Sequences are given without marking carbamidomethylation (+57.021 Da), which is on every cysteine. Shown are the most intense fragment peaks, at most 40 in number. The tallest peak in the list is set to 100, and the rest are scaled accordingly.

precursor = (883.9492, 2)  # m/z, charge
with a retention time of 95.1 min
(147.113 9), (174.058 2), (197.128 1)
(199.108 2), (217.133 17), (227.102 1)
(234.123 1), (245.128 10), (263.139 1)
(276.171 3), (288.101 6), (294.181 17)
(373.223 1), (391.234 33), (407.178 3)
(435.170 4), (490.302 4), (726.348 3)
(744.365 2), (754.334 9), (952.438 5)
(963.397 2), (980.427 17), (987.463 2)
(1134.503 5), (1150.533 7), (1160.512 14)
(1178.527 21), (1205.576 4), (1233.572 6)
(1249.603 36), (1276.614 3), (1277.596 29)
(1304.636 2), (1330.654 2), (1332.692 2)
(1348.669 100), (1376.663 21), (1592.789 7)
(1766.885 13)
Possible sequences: {"[Acetyl]-MNFYRPEPTVVPFK": "very strong"}
Mods: acetylation on the N-terminus
Formula: C84H123N19O21S
Calculated monoisotopic mass: 1765.8862 Da
Precursor mass error: -1.3 ppm
Cleavages seen: 10 of 13
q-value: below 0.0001
Precursor neutral mass: 1765.884 Da
Assignments: {"y1": 147.113, "b1": 174.058, "internal VP": 197.128, "internal PT": 199.108, "internal PF-28": 217.133, "internal PE": 227.102, "internal PF": 245.128, "y2-18": 276.171, "b2": 288.101, "y2": 294.181, "y3-18": 373.223, "y3": 391.234, "a3": 407.178, "b3": 435.170, "y4": 490.302, "b5": 754.334, "a7": 952.438, "b7-17": 963.397, "b7": 980.427, "a9": 1150.533, "b9-18": 1160.512, "b9": 1178.527, "a10": 1249.603, "b10": 1277.596, "a11": 1348.669, "b11": 1376.663, "p": 1766.885}

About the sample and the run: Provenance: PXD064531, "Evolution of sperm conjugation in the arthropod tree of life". Conditions of this sample: organism: Cuerna striata; material: spermatostyles (pooled from several males); extract: SDS-PAGE gel slice, in-gel tryptic digest; fraction: gel slice 3. The digestion used trypsin. Data acquired on Orbitrap Fusion Lumos.